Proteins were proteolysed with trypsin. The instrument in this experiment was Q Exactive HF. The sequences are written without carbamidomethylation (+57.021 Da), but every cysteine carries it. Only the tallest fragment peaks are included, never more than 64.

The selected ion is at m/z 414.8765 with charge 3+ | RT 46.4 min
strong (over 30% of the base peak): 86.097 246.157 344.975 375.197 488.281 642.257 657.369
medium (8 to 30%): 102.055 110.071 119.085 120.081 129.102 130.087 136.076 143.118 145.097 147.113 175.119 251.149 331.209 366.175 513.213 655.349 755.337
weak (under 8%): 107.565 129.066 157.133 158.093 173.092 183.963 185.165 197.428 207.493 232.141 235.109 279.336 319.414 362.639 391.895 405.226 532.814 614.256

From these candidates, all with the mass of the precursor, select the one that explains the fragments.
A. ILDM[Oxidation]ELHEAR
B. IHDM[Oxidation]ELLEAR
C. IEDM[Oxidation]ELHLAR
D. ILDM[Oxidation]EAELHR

B.

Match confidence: 99%
Assignments: 175.12 [y1], 246.16 [y2], 375.20 [y3], 488.28 [y4], 251.15 [b2], 366.18 [b3], 513.21 [b4], 642.26 [b5], 755.34 [b6], 158.09 [y1-NH3], 614.26 [a5], 86.10 [immonium L/I], 102.06 [immonium E], 110.07 [immonium H]